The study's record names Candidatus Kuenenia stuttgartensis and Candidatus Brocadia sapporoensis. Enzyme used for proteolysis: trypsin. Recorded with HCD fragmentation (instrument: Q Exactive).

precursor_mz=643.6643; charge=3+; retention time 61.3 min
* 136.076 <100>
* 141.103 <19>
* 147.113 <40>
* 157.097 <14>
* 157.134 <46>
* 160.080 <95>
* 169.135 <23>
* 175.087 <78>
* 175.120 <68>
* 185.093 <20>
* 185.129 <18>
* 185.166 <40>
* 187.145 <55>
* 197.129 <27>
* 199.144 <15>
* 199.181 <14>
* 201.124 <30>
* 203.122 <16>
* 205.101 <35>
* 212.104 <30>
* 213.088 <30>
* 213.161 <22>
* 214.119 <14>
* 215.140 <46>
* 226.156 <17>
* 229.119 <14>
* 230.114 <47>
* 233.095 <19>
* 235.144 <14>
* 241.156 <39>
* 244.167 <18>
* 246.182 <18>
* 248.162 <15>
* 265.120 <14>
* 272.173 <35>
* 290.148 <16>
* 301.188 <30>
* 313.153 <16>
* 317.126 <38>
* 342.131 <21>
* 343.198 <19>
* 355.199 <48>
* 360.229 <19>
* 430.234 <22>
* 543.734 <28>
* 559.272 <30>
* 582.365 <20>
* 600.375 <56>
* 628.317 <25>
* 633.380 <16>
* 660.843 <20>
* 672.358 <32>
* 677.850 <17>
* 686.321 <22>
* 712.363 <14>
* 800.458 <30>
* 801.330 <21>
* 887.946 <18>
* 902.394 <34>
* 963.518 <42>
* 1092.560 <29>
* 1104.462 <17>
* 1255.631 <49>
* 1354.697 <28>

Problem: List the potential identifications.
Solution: MTQTIVYEYKIEEGPK
Confidence in the match: firm, 99%

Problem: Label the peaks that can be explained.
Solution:
ion	m/z
imm Y	136.076
y10	1255.631
y8	963.518
y1	147.113
a2	205.101
y6	672.358
y3	301.188
y7	800.458
y5	559.272
y9	1092.560
y11	1354.697
y10^2	628.317
y4	430.234
int QTI	343.198
b2	233.095
y2	244.167
y11^2	677.850
y2-H2O	226.156

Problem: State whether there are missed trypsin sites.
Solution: Uncut after K10; total 1.